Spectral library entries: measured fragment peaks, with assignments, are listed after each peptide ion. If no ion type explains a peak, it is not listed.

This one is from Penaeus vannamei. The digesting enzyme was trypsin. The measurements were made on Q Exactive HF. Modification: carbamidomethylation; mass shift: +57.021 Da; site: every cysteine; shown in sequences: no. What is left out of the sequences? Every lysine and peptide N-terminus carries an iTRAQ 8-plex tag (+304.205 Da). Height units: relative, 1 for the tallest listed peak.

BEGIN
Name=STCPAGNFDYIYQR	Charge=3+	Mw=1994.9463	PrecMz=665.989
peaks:
133.043,0.429 = C(cam) immonium;
136.075,0.522 = Y immonium;
169.096,0.191 = int PA;
175.119,0.493 = y1+;
226.118,0.539 = int PAG;
286.149,0.109 = y2-NH3+;
303.175,0.157 = y2+;
340.162,0.198 = int PAGN;
392.237,0.298 = b1+;
449.211,0.102 = y3-NH3+;
466.240,0.533 = y3+;
475.275,0.344 = b2-H2O+;
493.286,0.321 = b2+;
562.306,0.403 = y4-NH3+;
579.325,0.352 = y4+;
625.321,0.234 = a3+;
635.307,0.161 = b3-H2O+;
653.317,1.000 = b3+;
742.388,0.663 = y5+;
821.406,0.160 = b5+;
857.416,0.528 = y6+;
878.427,0.141 = b6+;
992.472,0.188 = b7+;
1004.477,0.241 = y7+;
1118.536,0.141 = y8+;
1158.522,0.108 = y9-NH3+;
1175.542,0.371 = y9+;
1343.632,0.108 = y11+
END
Est. probability: 99%